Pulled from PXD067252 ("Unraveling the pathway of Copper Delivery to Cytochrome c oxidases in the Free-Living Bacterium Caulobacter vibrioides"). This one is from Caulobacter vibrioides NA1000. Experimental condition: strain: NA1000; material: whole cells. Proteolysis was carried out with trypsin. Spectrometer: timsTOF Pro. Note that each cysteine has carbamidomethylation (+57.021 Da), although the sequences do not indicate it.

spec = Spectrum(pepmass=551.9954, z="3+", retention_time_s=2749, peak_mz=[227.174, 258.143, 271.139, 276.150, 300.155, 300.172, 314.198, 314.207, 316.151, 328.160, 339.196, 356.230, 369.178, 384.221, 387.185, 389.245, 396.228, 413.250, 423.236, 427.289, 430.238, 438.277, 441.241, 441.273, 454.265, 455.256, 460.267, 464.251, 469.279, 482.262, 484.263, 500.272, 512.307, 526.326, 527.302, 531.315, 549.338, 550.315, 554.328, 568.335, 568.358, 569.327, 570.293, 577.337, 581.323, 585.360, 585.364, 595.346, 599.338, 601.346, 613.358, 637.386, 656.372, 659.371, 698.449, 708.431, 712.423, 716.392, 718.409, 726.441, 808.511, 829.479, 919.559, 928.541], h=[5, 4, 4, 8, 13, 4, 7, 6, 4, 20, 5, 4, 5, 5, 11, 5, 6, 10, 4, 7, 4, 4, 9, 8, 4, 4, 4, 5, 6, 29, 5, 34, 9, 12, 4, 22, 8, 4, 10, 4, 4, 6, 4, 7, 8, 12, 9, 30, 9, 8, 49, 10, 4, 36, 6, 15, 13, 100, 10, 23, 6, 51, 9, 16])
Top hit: ISLADLIVLGGAAAIEK
Estimated confidence: near certain
Also possible: none found
Modifications: none | Formula: C75H132N18O23 | Monoisotopic mass: 1652.9713 Da | Precursor error: -4.2 ppm | Share of listed intensity explained: 64% | Bonds covered: 10 of 16 | Source protein: Catalase-peroxidase (katG, O31066) | Taxon: Caulobacter vibrioides | Stretches of unproven order: I1-L3, A4-D5, G11-A12, E16-K17
Interpreted peaks:
227.174,internal LI
258.143,y_2-H2O
271.139,internal GAAA
276.150,y_2
300.155,internal LAD
314.207,b_3
387.185,internal SLAD
389.245,y_3
441.273,internal DLIV
482.262,b_5-H2O
500.272,b_5
512.307,y_11-H2O++
531.315,y_5
585.360,a_6
595.346,b_6-H2O
613.358,b_6
659.371,y_7
698.449,a_7
708.431,b_7-H2O
716.392,y_8
726.441,b_7
829.479,y_9
928.541,y_10